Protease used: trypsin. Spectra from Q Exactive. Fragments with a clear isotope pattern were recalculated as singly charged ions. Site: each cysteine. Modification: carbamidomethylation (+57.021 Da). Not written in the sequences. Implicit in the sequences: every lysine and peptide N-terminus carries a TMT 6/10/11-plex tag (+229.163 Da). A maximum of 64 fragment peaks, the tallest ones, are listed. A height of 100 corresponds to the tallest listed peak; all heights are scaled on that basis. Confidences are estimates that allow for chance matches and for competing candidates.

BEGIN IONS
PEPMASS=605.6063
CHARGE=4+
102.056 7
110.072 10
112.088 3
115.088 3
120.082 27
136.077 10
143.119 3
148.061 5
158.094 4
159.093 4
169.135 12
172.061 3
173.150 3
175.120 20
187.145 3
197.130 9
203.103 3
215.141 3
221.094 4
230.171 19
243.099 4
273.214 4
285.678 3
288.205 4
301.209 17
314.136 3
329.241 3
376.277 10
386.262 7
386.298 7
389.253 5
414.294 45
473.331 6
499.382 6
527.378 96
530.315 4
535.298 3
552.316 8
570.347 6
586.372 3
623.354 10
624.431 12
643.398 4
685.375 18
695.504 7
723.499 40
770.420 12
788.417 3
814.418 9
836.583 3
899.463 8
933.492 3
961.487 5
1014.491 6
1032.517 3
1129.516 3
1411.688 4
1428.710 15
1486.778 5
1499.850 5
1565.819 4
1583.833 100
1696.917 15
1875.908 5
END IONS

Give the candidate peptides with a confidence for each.
ALIPVLPKDDEFAYTIR
Confidence: 99%

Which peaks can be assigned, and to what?
175.120: y1
288.205: y2
389.253: y3
552.316: y4
623.354: y5
770.420: y6
899.463: y7
1014.491: y8
1129.516: y9
1486.778: y10
1583.833: y11
1696.917: y12
301.209: b1
414.294: b2
527.378: b3
624.431: b4
723.499: b5
836.583: b6
158.094: y1-NH3
1565.819: y11-H2O
273.214: a1
386.298: a2
499.382: a3
695.504: a5
169.135: int(PV-CO)
187.145: int(TI-CO)
197.130: int(PV)
215.141: int(TI)
570.347: int(PKD)
685.375: int(PKDD)
814.418: int(PKDDE)
961.487: int(PKDDEF)
102.056: imm E
112.088: imm R-NH3
120.082: imm F
136.077: imm Y
230.171: cleaved tag

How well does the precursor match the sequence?
Calculated m/z 605.6055 implies an error of +1.3 ppm.